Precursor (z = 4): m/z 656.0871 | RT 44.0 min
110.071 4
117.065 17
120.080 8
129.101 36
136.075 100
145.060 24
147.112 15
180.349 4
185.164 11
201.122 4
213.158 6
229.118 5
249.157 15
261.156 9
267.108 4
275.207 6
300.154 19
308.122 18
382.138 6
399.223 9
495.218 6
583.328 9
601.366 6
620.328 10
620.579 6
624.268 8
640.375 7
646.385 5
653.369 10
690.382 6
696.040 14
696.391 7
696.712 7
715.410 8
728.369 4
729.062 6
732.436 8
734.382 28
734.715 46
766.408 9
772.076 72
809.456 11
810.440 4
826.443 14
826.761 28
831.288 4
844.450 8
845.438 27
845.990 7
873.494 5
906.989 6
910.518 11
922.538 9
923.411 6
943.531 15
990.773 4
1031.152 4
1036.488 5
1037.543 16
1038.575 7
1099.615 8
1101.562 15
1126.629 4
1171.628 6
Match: SGYIDEHELDALLKDLYEKNKK (99%)
Precursor error: -7.3 ppm
Protein match: Calretinin (CALB2, P22676)
Taxon: Homo sapiens
Neutral mass: 2620.319 Da
Order taken from the database: E6-H7, L9-L13, K14-D15, E18-N20
Annotation:
| m/z | ion |
|---|---|
| 110.07 | imm. H |
| 117.07 | a2 |
| 129.10 | y1-H2O |
| 136.08 | imm. Y |
| 145.06 | b2 |
| 147.11 | y1 |
| 201.12 | int(ID-CO) |
| 229.12 | int(ID) |
| 267.11 | int(EH) |
| 275.21 | y2 |
| 300.15 | int(LDA) |
| 308.12 | b3 |
| 495.22 | int(IDEH) |
| 583.33 | y9(2+) |
| 646.39 | y5 |
| 696.04 | y17(3+) |
| 734.38 | y18(3+) |
| 734.72 | y18(3+) 13C |
| 772.08 | y19(3+) |
| 809.46 | y6 |
| 826.44 | y20(3+) |
| 845.44 | y21(3+) |
| 845.99 | y14(2+) |
| 910.52 | y15(2+) |
| 922.54 | y7 |

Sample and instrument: The sample was sourced from Homo sapiens. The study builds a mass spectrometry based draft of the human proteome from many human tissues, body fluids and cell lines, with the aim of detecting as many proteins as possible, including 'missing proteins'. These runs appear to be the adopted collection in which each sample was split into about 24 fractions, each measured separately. Proteolysis: trypsin. Spectra were acquired by HCD fragmentation.